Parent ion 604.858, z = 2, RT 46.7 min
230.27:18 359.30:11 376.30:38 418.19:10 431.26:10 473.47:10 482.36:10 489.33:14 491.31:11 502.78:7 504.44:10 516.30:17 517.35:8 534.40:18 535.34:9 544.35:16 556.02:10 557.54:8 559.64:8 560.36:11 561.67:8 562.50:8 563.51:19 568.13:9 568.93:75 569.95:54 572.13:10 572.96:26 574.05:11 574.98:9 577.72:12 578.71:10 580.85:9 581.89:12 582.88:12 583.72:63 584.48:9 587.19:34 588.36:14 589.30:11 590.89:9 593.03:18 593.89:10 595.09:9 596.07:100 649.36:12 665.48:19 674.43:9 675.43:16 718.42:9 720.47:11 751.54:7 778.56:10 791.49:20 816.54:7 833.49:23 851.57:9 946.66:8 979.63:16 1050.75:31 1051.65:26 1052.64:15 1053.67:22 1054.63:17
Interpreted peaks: 376.30 -> y1 +K[TMT6plex]; 534.40 -> y3 +GT; 665.48 -> y4 +M; 778.56 -> y5 +L; 431.26 -> b2 +[TMT6plex]-SN; 544.35 -> b3 +L; 675.43 -> b4 +M; 833.49 -> b6 +GT; 359.30 -> y1-NH3; 816.54 -> b6-NH3; 516.30 -> a3 or y3-H2O; 596.07 -> precursor-H2O 2+
Peptide: [TMT6plex]-SNLMGTK[TMT6plex]
Confidence: medium, 75%
Alternatives: [TMT6plex]-GGSMLGTK[TMT6plex] - very low, 10%
Different peptides fit this precursor.
Neutral mass: 1207.701 Da

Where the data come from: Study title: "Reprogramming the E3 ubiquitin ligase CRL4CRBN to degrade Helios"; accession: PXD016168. Organism: Homo sapiens. Sample conditions: run type: fraction series; strain: Jurkat; material: cells; health: T-cell acute lymphoblastic leukemia cell line; time: 4 hours; tmt channels: vehicle (DMSO) x3, ALV1 1 µM, ALV2 1 µM; fraction: 18. Proteins were digested with trypsin. The spectra come from Orbitrap Fusion Lumos, and fragmentation was by CID. Fragment m/z values are accurate only to about 0.5.